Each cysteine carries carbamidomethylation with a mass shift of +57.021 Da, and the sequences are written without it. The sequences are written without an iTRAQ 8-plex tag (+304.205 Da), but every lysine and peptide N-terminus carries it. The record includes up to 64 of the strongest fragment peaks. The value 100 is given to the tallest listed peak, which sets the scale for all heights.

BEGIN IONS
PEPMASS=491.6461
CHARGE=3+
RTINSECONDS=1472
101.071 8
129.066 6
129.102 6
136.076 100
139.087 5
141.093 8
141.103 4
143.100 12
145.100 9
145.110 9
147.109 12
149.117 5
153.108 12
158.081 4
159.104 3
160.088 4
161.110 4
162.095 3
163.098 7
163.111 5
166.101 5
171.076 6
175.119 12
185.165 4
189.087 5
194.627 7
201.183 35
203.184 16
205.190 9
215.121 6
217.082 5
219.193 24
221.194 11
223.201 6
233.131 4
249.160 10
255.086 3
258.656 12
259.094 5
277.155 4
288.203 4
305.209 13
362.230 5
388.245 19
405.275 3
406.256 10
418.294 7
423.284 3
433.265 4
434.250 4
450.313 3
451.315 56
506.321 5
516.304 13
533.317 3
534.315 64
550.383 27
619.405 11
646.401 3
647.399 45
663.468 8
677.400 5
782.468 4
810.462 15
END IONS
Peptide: TQIYLVK
Confidence: high
Modified residues: only the fixed ones | Theoretical neutral mass: 1471.9224 Da | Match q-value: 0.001 | Protein match: Uncharacterized protein (MAE_22790, B0JG96) | Taxon: Microcystis aeruginosa | Order taken from the database: none
Labelled peaks:
101.071	Q immonium
136.076	Y immonium
249.160	internal IY-CO
277.155	internal IY
305.209	whole tag
406.256	b_1
451.315	y_1
506.321	a_2
516.304	b_2-H2O
534.315	b_2
550.383	y_2
619.405	a_3
647.399	b_3
663.468	y_3
782.468	a_4
810.462	b_4

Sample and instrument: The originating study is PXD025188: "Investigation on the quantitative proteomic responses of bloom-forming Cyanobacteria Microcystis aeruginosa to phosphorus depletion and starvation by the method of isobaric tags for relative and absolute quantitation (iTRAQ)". The analysed material came from Microcystis aeruginosa. Sample conditions: strain: FACHB-905; material: cells; medium: BG-11 with varied phosphorus; time: 7 days; mixed conditions: phosphorus 5.4 mg/L (2 replicates), 0.054 mg/L (3 replicates), 0 mg/L (3 replicates); fraction: SCX fraction 6. Proteins were digested with trypsin. Data were collected with HCD fragmentation on Q Exactive HF.